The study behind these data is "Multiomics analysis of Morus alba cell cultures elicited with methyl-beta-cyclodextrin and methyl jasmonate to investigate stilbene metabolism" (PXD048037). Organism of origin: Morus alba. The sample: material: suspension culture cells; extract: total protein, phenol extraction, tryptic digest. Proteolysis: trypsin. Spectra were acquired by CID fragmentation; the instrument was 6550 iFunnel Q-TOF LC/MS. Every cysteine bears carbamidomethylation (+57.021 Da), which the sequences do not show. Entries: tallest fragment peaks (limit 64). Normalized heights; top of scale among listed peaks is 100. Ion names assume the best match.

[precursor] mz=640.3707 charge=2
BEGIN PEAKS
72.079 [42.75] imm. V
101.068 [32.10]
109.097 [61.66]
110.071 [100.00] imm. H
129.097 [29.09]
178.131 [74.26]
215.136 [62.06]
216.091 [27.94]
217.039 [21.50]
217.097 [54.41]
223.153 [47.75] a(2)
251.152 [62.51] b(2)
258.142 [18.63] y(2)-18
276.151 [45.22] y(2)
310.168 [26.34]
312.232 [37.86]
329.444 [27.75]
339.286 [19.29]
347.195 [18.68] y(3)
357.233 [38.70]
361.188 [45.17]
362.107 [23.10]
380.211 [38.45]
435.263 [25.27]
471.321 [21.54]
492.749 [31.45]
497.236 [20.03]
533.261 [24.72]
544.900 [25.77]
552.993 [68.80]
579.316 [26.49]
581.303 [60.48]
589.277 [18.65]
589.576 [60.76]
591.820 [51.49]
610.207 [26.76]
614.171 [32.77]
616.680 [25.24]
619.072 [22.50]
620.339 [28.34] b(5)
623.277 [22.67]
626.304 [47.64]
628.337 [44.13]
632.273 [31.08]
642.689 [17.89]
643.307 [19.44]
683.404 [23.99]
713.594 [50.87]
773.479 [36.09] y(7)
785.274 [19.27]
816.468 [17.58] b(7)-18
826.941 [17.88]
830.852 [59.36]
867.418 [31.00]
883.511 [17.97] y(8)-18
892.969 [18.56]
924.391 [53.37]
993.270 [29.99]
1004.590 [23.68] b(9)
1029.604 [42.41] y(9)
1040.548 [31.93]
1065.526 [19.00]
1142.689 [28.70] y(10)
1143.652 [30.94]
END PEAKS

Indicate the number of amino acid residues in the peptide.
Residue count: 11.

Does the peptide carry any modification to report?
No, there is none to report.

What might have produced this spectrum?
  HIQQLLTVAEK 99%

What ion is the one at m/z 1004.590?
The peak at m/z 1004.590 is assigned to b(9), which represents the first 9 residues (HIQQLLTVA), charge 1+.